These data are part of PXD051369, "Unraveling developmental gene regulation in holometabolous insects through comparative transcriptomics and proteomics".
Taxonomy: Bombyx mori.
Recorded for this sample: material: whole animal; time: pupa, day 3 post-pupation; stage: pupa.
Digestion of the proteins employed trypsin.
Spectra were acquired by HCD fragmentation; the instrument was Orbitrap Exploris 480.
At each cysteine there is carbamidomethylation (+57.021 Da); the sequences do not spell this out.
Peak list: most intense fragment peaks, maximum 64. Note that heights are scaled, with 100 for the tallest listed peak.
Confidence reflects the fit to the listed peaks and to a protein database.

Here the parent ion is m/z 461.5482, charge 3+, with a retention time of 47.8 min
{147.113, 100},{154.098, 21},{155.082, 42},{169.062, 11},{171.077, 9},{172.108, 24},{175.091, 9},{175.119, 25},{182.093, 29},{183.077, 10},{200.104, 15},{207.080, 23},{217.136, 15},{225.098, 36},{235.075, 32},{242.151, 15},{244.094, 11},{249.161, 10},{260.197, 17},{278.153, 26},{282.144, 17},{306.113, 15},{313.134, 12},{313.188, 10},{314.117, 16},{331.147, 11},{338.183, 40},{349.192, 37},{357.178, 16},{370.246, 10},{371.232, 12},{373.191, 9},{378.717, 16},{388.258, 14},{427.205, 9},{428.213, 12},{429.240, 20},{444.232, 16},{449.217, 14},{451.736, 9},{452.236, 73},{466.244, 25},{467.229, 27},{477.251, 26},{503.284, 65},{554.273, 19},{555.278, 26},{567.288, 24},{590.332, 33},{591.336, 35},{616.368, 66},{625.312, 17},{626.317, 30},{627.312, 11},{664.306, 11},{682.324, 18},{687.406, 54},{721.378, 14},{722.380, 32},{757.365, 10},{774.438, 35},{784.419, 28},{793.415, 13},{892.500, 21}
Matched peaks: b3 (338.183), b2 (225.098), b4 (467.229), y3 (466.244), y1 (175.119), y4 (567.288), y5 (682.324), b4-H2O (449.217), y5-H2O (664.306)
Ranking:
* SHLEFSDTQYR, probability 0.90
Calculated monoisotopic mass: 1381.6262 Da | Precursor mass error: -2.5 ppm | Share of listed intensity explained: 14% | Backbone bonds with an ion: 7 of 10 | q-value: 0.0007 | Source protein: PseI/NeuA/B-like domain-containing protein (101744099, A0A8R2AUF9) | Residues: 85-95 | Species: Bombyx mori | Precursor neutral mass: 1381.623 Da | Residues the ladder does not order: S1-H2, F5-S6, Q9-Y10
Likely co-fragmented peptide: QAMLQAMK (2+, m/z 460.74): y1 (147.113), b2 (200.104), y2 (278.153), b3 (331.147), y3 (349.192), b4 (444.232), y4 (477.251), y5 (590.332), y6 (721.378)